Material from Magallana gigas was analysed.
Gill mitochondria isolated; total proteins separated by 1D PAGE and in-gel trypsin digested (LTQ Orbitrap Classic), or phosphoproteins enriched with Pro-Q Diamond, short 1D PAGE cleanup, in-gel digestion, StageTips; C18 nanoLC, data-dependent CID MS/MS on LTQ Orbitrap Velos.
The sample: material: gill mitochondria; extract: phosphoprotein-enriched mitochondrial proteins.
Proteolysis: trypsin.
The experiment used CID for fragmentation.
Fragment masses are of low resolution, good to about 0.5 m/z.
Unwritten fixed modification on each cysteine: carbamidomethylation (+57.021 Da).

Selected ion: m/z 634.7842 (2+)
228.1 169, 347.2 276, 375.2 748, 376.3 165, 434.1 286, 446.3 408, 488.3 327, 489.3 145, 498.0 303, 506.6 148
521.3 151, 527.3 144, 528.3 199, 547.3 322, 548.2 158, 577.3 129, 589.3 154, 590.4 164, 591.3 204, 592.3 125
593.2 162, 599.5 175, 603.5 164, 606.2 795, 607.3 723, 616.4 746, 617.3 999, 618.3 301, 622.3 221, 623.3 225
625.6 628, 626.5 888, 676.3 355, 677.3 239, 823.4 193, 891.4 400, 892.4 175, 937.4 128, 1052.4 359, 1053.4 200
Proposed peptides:
  SEDNFESALEK [0.99]
Formula: C53H81N13O23
Theoretical neutral mass: 1267.5568 Da
Mass error: -2.3 ppm
Bonds covered: 6 of 10
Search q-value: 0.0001
Observed mass: 1267.554 Da
Peak assignments: 446.3 = b4, 547.3 = y5, 548.2 = y5 13C, 591.3 = y10^2+, 593.2 = b5, 625.6 = precursor-H2O^2+, 676.3 = y6, 823.4 = y7, 937.4 = y8, 1052.4 = y9, 1053.4 = y9 13C